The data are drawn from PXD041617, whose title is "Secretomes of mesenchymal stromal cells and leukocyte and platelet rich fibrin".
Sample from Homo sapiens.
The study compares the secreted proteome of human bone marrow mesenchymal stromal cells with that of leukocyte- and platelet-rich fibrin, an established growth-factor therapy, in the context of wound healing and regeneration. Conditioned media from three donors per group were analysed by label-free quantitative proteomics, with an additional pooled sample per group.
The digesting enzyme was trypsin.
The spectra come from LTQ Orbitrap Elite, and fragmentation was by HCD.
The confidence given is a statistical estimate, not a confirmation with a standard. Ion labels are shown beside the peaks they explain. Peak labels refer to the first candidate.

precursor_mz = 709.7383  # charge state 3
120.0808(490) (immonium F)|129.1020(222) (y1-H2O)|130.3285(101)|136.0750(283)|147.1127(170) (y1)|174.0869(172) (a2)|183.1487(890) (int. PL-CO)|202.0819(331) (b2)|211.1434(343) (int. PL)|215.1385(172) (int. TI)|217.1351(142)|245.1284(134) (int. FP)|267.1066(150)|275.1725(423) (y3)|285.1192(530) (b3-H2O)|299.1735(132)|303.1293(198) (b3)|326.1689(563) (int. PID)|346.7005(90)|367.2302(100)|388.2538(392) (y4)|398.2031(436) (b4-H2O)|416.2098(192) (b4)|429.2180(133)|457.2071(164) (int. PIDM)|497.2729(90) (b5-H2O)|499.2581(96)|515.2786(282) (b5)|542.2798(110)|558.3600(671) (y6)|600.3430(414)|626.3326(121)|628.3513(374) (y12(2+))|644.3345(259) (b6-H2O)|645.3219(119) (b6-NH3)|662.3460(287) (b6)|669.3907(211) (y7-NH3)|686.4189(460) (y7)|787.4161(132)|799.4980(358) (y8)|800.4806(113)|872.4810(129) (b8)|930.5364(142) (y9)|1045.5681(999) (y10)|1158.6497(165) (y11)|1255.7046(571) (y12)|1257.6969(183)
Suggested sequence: NSTIVFPLPIDMLQGIIGAK - very likely
Calculated mass: 2126.1809 Da
Precursor error: +5.7 ppm
Order not fixed by the main ion series: N1-S2, P7-L8, G15-I16, G18-A19